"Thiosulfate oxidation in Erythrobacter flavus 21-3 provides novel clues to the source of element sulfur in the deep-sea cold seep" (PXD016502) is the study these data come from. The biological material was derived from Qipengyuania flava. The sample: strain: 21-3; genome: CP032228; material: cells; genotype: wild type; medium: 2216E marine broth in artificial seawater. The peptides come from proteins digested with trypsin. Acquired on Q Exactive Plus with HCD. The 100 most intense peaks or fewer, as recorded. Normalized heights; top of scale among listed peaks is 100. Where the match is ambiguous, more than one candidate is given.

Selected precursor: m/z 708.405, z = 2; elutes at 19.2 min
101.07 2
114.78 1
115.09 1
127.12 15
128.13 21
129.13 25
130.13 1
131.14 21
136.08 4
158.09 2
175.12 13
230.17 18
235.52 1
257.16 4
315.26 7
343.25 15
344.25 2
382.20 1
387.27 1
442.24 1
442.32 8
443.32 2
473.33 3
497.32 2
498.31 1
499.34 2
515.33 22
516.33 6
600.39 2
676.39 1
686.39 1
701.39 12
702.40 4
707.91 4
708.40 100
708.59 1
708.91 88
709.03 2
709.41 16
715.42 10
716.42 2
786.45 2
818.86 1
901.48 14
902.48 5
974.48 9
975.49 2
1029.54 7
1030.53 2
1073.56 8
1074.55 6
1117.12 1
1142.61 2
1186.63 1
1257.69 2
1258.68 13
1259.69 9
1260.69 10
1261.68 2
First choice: (tmt)-LVGTDADQIVR (prob. 0.99)
Modifications: a TMT 6/10/11-plex tag on the N-terminus
Monoisotopic mass: 1414.7983 Da
Intensity explained: 87%
Bond coverage: 10 of 10
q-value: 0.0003
Ions assigned: 101.07 -> Q immonium, 127.12 -> reporter ion, 128.13 -> reporter ion, 129.13 -> reporter ion, 130.13 -> reporter ion, 131.14 -> reporter ion, 158.09 -> y1-NH3, 175.12 -> y1, 230.17 -> intact tag, 257.16 -> y2-NH3, 315.26 -> a1, 343.25 -> b1, 344.25 -> b1 M+1, 387.27 -> y3, 442.32 -> b2, 443.32 -> b2 M+1, 497.32 -> y4-H2O, 498.31 -> y4-NH3, 499.34 -> b3, 515.33 -> y4, 516.33 -> y4 M+1, 600.39 -> b4, 701.39 -> y6, 702.40 -> y6 M+1, 708.40 -> precursor²⁺, 708.91 -> precursor²⁺ M+1, 709.41 -> precursor²⁺ M+2, 715.42 -> b5, 716.42 -> b5 M+1, 786.45 -> b6, 901.48 -> b7, 902.48 -> b7 M+1, 974.48 -> y9, 975.49 -> y9 M+1, 1029.54 -> b8, 1030.53 -> b8 M+1, 1073.56 -> y10, 1142.61 -> b9